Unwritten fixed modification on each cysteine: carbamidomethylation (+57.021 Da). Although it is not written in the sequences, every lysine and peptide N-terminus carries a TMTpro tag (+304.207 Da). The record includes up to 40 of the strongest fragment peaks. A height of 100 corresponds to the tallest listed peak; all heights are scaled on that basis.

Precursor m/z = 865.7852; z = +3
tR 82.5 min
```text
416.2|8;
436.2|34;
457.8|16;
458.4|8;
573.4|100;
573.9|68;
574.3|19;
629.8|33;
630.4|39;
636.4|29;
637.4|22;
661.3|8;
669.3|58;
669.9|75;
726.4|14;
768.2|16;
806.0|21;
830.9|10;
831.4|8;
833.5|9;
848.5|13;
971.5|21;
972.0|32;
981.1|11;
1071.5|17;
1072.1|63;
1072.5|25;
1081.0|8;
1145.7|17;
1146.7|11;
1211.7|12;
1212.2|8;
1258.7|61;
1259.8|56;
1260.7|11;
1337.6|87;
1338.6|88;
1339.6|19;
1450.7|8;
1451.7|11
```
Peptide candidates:
#1 IEGGVATNVIPDECTVTVNFR (0.90)
Modified residues: only the fixed ones; Molecular formula: C106[13C]7H184N28[15N]2O37S; Cleavages seen: 6 of 20; Source protein: Succinyl-diaminopimelate desuccinylase (KY5_5245, A0A291QFM9); Residues: 229-249; Protein's organism: Streptomyces formicae; Observed mass: 2594.334 Da; Order taken from the database: I1-G4, V5-A6, T7-V9, P11-V16, T17-V18, N19-R21
Identified fragments: 436.2: y3, 636.4: y5, 1337.6: y11, 669.3: y11^2+, 1450.7: y12, 661.3: b4, 831.4: b6, 1145.7: b9, 573.4: b9^2+, 1258.7: b10, 629.8: b10^2+, 971.5: b16-H2O^2+, 1071.5: b18-H2O^2+, 1146.7: b9 isotope, 1259.8: b10 isotope, 1338.6: y11 isotope

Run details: Sample source (organism): Streptomyces formicae. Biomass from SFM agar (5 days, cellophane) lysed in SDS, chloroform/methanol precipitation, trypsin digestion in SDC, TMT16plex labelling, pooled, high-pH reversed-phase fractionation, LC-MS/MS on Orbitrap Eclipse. Sample conditions: material: whole-cell biomass; medium: SFM agar; time: 5 days growth. Peptides were produced with trypsin as the protease. Data were collected with CID fragmentation on Orbitrap Eclipse. Fragment masses are of low resolution, good to about 0.5 m/z.